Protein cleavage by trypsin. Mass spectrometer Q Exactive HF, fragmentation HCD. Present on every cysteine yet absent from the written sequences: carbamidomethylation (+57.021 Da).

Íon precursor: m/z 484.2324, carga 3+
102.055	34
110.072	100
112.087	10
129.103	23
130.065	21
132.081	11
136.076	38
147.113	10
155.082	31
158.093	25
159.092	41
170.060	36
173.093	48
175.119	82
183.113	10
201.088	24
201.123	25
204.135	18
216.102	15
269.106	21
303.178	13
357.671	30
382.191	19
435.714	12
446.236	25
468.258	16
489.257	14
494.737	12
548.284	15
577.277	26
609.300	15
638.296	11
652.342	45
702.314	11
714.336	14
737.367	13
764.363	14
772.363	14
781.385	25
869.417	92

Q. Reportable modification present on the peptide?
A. No, none.

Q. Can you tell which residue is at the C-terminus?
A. Arginine (R)

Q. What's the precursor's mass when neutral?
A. Evaluating 3 × (m/z − 1.00728) gives 1449.675 Da.

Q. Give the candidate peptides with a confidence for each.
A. AELMHPYYAAER, almost certain, 99%

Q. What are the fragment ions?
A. 102.055 = imm E; 110.072 = imm H; 112.087 = imm R-NH3; 136.076 = imm Y; 158.093 = y1-NH3; 173.093 = a2; 175.119 = y1; 201.088 = b2; 269.106 = MH internal; 382.191 = LMH internal; 446.236 = y4; 494.737 = y8-H2O 2+; 609.300 = y5; 772.363 = y6; 869.417 = y7

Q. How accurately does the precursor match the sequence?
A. m/z calculated: 484.2310. Resulting error: +3.0 ppm.

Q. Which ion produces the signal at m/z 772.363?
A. Ion: y6. m/z: 772.363. Corresponds to the last 6 residues (YYAAER), charge 1+.

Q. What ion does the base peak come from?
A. The annotation at m/z 110.072 is imm H, which stands for the immonium ion of histidine.